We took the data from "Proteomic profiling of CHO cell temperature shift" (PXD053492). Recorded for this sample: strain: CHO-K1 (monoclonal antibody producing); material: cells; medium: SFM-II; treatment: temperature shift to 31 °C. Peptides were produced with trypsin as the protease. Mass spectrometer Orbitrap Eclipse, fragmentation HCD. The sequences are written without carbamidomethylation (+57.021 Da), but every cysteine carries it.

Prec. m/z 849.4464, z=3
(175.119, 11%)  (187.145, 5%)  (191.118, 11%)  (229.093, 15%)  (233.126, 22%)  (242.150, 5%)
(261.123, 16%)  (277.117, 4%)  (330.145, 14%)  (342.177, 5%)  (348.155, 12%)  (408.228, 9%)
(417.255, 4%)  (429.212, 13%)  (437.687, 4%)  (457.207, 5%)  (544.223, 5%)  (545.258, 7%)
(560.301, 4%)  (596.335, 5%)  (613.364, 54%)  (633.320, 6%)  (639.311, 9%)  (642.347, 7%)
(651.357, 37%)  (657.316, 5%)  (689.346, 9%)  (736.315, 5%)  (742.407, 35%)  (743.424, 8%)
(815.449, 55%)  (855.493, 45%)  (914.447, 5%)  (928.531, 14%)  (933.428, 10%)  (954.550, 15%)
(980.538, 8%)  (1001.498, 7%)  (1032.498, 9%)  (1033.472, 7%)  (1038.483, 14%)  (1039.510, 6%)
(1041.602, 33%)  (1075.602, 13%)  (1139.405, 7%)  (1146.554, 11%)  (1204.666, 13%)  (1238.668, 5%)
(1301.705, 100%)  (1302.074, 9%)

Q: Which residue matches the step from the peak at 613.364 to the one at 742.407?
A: Observed difference: 129.043. Matching residue: glutamate (E). Residue mass: 129.043.

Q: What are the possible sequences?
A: NNIDSIFEVGGVPYSVLEPVLER
Match probability: 0.90

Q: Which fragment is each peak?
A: 175.119 -> y1, 613.364 -> y5, 742.407 -> y6, 855.493 -> y7, 954.550 -> y8, 1041.602 -> y9, 1204.666 -> y10, 1301.705 -> y11, 651.357 -> y11^2, 229.093 -> b2, 342.177 -> b3, 457.207 -> b4, 657.316 -> b6, 933.428 -> b8, 1032.498 -> b9, 1146.554 -> b11, 596.335 -> y5-NH3, 642.347 -> y11-H2O^2, 639.311 -> b6-H2O, 429.212 -> a4, 233.126 -> int PY-CO, 261.123 -> int PY, 277.117 -> int FE, 330.145 -> int PYS-H2O, 348.155 -> int PYS, 689.346 -> int PYSVLE

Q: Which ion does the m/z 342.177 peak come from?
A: Peak m/z 342.177 -> b3: the first 3 residues (NNI), charge 1+.